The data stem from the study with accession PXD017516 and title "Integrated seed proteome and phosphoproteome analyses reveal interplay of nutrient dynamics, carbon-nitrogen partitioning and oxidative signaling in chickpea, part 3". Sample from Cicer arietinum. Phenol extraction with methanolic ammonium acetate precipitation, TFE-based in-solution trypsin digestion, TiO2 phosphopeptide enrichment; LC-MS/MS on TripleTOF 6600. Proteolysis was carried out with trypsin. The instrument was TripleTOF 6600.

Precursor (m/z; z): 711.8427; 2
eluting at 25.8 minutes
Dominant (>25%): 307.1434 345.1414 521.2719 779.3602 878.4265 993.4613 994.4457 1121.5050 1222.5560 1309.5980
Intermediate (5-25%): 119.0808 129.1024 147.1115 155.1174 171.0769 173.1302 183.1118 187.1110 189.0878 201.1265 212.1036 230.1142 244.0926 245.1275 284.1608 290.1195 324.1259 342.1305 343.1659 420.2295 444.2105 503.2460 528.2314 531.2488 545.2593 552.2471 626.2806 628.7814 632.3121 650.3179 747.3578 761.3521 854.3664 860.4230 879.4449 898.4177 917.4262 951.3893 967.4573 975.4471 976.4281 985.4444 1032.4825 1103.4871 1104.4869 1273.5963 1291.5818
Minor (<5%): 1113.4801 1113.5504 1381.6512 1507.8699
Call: ISTQDVEETIC[Carbamidomethyl]K
Assignment confidence: secure, 99%
Other possibilities: nothing close
Chemical formula: C58H99N15O24S
Mass error: +0.0 ppm
Share of listed intensity explained: 78%
Backbone bonds with an ion: 11 of 11
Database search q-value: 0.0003
From protein: 40S ribosomal protein S13 (LOC101501622, A0A1S2YLD5)
Residues: 28-39
Taxon: Cicer arietinum
Residues the ladder does not order: none
Labelled peaks:
129.1024: y1-H2O
147.1115: y1
171.0769: internal ST-H2O
173.1302: a2
183.1118: b2-H2O
189.0878: internal ST
201.1265: b2
212.1036: internal TQ-H2O
230.1142: internal TQ
244.0926: internal QD
284.1608: b3-H2O
290.1195: y2-NH3
307.1434: y2
345.1414: internal TQD
420.2295: y3
444.2105: internal TQDV
521.2719: y4
528.2314: b5-NH3
545.2593: b5
552.2471: y9-H2O 2+
632.3121: y5-H2O
650.3179: y5
761.3521: y6-H2O
779.3602: y6
860.4230: y7-H2O
878.4265: y7
975.4471: y8-H2O
976.4281: y8-NH3
985.4444: b9-H2O
993.4613: y8
1103.4871: y9-H2O
1104.4869: y9-NH3
1121.5050: y9
1222.5560: y10
1291.5818: y11-H2O
1309.5980: y11